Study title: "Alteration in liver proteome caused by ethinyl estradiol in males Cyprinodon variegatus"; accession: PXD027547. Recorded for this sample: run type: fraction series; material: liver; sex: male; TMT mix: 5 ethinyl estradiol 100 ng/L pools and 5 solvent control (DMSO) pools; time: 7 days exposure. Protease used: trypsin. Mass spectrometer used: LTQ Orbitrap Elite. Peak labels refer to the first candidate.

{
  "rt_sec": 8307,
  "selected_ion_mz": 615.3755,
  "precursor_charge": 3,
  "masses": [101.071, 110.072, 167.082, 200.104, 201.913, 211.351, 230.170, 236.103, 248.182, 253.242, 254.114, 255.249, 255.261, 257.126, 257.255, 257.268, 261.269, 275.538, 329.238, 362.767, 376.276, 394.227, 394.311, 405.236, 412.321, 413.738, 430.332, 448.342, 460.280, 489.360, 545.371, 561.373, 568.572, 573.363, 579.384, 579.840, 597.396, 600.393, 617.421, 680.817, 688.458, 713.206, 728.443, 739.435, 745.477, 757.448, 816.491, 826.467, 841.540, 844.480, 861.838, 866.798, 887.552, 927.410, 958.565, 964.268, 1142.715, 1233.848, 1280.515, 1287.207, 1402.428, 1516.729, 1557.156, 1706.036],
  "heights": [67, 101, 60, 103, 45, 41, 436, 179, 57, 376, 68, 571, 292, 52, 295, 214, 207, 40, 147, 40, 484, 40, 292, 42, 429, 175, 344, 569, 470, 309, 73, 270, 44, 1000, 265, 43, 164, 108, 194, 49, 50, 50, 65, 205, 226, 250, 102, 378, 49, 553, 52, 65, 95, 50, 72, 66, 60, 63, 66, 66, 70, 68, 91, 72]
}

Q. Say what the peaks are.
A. 376.276 y1 +K(tmt); 489.360 y2 +L; 617.421 y3 +Q; 688.458 y4 +A; 745.477 y5 +G; 887.552 y7 +AA; 329.238 b1 +(tmt)-V; 460.280 b2 +M; 573.363 b3 +L; 757.448 b5 +PS; 844.480 b6 +S; 600.393 y3-NH3; 728.443 y5-NH3; 739.435 b5-H2O; 826.467 b6-H2O; 545.371 a3; 816.491 a6; 200.104 int(AAG); 257.126 int(GAQ); 101.071 imm Q; 230.170 tag ion

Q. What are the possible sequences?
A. (tmt)-VMLPSSLAAGAQLK(tmt)
Match confidence: secure, 99%

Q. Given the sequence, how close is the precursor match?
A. Theoretical m/z 615.3742; mass error +2.2 ppm.